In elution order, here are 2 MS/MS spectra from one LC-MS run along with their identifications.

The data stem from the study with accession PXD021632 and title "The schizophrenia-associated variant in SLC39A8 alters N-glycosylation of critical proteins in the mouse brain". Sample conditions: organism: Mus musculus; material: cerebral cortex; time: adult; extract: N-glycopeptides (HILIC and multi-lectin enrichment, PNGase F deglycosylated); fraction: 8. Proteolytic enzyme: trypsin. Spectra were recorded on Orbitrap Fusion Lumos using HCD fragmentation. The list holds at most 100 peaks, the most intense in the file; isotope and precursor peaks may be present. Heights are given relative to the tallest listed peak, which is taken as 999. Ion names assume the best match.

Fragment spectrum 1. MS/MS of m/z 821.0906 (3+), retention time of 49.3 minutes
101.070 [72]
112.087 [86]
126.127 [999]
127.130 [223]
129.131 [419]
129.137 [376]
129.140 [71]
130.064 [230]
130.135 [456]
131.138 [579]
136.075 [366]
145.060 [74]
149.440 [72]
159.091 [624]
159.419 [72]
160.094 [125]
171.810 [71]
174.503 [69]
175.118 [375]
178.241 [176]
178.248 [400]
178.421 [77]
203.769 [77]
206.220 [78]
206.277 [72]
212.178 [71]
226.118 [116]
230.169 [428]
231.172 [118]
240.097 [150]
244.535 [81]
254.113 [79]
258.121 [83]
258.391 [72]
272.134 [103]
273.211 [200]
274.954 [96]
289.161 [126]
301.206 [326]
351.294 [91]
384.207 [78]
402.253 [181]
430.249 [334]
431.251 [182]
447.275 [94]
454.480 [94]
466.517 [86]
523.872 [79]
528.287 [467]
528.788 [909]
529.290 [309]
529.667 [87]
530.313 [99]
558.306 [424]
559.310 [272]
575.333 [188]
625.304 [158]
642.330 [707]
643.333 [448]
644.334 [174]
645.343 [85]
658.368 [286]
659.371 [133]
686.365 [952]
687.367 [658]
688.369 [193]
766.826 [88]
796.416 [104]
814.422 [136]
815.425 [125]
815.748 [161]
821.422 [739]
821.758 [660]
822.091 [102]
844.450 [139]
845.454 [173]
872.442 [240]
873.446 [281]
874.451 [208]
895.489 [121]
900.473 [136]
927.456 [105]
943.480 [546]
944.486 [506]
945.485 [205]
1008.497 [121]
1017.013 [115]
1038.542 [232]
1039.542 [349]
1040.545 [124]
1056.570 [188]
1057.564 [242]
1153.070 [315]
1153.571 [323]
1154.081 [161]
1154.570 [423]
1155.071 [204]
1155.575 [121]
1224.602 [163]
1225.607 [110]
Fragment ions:
y1 +R	175.118
y2 +N	289.161
y5 +PQQ	642.330
y9++	528.287
b1 +[TMT6plex]-A	301.206
b2 +E	430.249
b3 +Q	558.306
b4 +Q	686.365
b5 +W	872.442
b6 +A	943.480
b7 +L	1056.570
y2-NH3	272.134
y5-NH3	625.304
y11-NH3	1224.602
b7-NH3	1039.542
a1	273.211
a2	402.253
a3	530.313
a4	658.368
a5	844.450
internal GS	145.060
internal PQ	226.118
internal WA	258.121
imm(Q)	101.070
imm(R-NH3)	112.087
imm(Y)	136.075
imm(W)	159.091
whole tag	230.169
reporter ion	126.127
reporter ion	127.130
reporter ion	129.131
reporter ion	129.137
reporter ion	129.140
reporter ion	130.135
reporter ion	131.138
imm(W) isotope	160.094
whole tag isotope	231.172
b2 isotope	431.251
y9++ isotope	528.788
y9++ 2nd isotope	529.290
b3 isotope	559.310
y5 isotope	643.333
y5 2nd isotope	644.334
y5 3rd isotope	645.343
a4 isotope	659.371
b4 isotope	687.367
b4 2nd isotope	688.369
a5 isotope	845.454
b5 isotope	873.446
b5 2nd isotope	874.451
b6 isotope	944.486
b6 2nd isotope	945.485
b7-NH3 isotope	1040.545
b7 isotope	1057.564
y11-NH3 isotope	1225.607
Top hit: [TMT6plex]-AEQQWALYADGSIRPQQNR selected as M+1
Reliability: confident
Modified residues: a TMT 6/10/11-plex tag on the N-terminus; Share of listed intensity explained: 70%

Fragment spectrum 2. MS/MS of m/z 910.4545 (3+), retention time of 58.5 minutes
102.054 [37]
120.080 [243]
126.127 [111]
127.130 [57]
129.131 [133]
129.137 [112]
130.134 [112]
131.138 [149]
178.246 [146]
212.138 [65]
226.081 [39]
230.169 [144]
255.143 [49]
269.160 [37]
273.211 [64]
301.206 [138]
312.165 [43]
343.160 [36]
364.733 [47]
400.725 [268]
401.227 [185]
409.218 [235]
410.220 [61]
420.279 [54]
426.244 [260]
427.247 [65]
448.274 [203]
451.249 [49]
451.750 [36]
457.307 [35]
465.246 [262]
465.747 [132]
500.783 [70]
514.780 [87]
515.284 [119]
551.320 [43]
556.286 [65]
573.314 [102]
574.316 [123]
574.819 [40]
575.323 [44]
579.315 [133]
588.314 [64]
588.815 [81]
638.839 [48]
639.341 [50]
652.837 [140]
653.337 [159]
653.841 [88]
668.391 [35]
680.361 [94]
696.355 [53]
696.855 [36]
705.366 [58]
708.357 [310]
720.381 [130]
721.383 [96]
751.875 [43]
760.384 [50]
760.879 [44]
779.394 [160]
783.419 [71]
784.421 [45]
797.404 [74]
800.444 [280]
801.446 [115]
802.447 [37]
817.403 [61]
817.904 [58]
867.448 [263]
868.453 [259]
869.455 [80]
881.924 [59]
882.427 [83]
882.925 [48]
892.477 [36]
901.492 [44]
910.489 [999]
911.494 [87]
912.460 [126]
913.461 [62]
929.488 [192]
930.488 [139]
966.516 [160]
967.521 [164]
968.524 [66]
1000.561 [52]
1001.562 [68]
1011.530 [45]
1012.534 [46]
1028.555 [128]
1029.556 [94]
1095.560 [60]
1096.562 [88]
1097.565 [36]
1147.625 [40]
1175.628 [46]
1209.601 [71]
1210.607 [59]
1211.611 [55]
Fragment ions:
y4	426.244
y5 +F	573.314
y6 +F	720.381
y7 +F	867.448
y8 +V	966.516
y9 +E	1095.560
y10 +N	1209.601
b1 +[TMT6plex]-A	301.206
b2 +R	457.307
b5 +EVD	800.444
b5++	400.725
b6 +E	929.488
b6++	465.246
b7 +V	1028.555
b7++	514.780
b8 +F	1175.628
b8++	588.314
b9++ +E	652.837
b10++ +S	696.355
b11++ +Q	760.384
b12++ +N	817.403
b13++ +E	881.924
y2-NH3	255.143
y3-NH3	312.165
y4-NH3	409.218
y5-NH3	556.286
b4-NH3	668.391
b5-NH3	783.419
b6-NH3	912.460
b7-NH3	1011.530
b8-H2O++	579.315
b11-NH3++	751.875
a1	273.211
a6	901.492
a7	1000.561
a8	1147.625
internal NEV	343.160
imm(E)	102.054
imm(F)	120.080
whole tag	230.169
reporter ion	126.127
reporter ion	127.130
reporter ion	129.131
reporter ion	129.137
reporter ion	130.134
reporter ion	131.138
b5++ isotope	401.227
y4-NH3 isotope	410.220
y4 isotope	427.247
b6++ isotope	465.747
b7++ isotope	515.284
y5 isotope	574.316
y5 2nd isotope	575.323
b8++ isotope	588.815
b9++ isotope	653.337
b9++ 2nd isotope	653.841
b10++ isotope	696.855
y6 isotope	721.383
b11++ isotope	760.879
b5-NH3 isotope	784.421
b5 isotope	801.446
b5 2nd isotope	802.447
b12++ isotope	817.904
y7 isotope	868.453
y7 2nd isotope	869.455
b13++ isotope	882.427
b13++ 2nd isotope	882.925
b6-NH3 isotope	913.461
b6 isotope	930.488
y8 isotope	967.521
y8 2nd isotope	968.524
a7 isotope	1001.562
b7-NH3 isotope	1012.534
b7 isotope	1029.556
y9 isotope	1096.562
y9 2nd isotope	1097.565
y10 isotope	1210.607
y10 2nd isotope	1211.611
Top hit: [TMT6plex]-AREVDEVFESQNEVFFFPGPR selected as M+1
Reliability: confident
Modified residues: a TMT 6/10/11-plex tag on the N-terminus; Share of listed intensity explained: 74%